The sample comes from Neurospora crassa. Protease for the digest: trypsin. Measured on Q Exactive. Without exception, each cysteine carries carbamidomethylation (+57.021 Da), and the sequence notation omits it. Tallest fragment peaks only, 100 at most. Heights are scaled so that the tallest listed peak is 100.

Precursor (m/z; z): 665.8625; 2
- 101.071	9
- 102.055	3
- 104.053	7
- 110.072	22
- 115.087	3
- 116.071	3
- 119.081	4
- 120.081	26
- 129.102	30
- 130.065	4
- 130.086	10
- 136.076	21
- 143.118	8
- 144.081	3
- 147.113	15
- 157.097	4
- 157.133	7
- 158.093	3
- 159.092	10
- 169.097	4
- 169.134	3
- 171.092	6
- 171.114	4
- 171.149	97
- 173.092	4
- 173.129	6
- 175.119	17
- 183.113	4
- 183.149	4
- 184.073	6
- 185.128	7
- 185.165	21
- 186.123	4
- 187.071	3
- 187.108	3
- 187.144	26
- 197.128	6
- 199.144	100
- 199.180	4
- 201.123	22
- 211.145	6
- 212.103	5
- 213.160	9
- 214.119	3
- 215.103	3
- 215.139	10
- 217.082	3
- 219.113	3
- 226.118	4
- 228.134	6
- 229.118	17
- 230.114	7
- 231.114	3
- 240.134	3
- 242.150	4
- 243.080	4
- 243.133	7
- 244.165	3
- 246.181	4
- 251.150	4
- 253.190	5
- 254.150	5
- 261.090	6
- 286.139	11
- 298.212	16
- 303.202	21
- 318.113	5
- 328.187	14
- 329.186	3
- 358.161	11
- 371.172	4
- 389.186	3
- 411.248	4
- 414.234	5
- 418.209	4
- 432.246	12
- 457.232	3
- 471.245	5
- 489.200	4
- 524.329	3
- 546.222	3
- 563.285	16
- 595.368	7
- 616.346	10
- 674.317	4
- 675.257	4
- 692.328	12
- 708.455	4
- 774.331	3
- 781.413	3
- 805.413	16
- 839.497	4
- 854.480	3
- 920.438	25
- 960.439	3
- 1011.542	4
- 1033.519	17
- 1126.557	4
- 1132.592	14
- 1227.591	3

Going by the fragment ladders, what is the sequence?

The precursor is at m/z 665.8625, its charge is 2+, and its neutral mass is 1329.710 Da.

y ladder, read from the C-terminal end, beginning with water plus a proton (19.018):
y1 147.113: +128.095 = K
y2 246.181: +99.068 = V
y3 303.202: +57.021 = G
y4 432.246: +129.044 = E
y5 563.285: +131.039 = M
y6 692.328: +129.043 = E
y7 805.413: +113.085 = L/I
y8 920.438: +115.025 = D
y9 1033.519: +113.081 = L/I
y10 1132.592: +99.073 = V
Subtract the last y ion from the whole peptide (MH+): 198.13 = possibly V + V

b ladder, starting at 1.007 for a proton, read from the N-terminus:
b2 199.144: +198.137 = possibly V + V
b3 298.212: +99.068 = V

Sequence with mass gaps: (198.137 Da)VLDLEMEGVK. I and L are not distinguished.

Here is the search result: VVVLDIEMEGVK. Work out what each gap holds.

VV accounts for the 198.137 gap (calc. 198.137).
Calculated mass 1329.721 Da; observed 1329.710 Da.

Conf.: very likely, 90%
Identified fragments:
102.055: imm. E
104.053: imm. M
129.102: y1-H2O
130.086: y1-NH3
147.113: y1
157.097: GV internal
171.149: a2
185.165: VL-CO internal
187.071: EG internal
199.144: b2
201.123: LD-CO internal
213.160: VL internal
215.139: IE-CO internal
229.118: LD internal
243.080: EM-H2O internal
243.133: IE internal
246.181: y2
261.090: EM internal
286.139: EGV internal
298.212: b3
303.202: y3
318.113: MEG internal
328.187: VLD internal
358.161: DIE internal
414.234: y4-H2O
432.246: y4
471.245: LDIE internal
489.200: DIEM internal
563.285: y5
674.317: y6-H2O
692.328: y6
805.413: y7
920.438: y8
1033.519: y9
1132.592: y10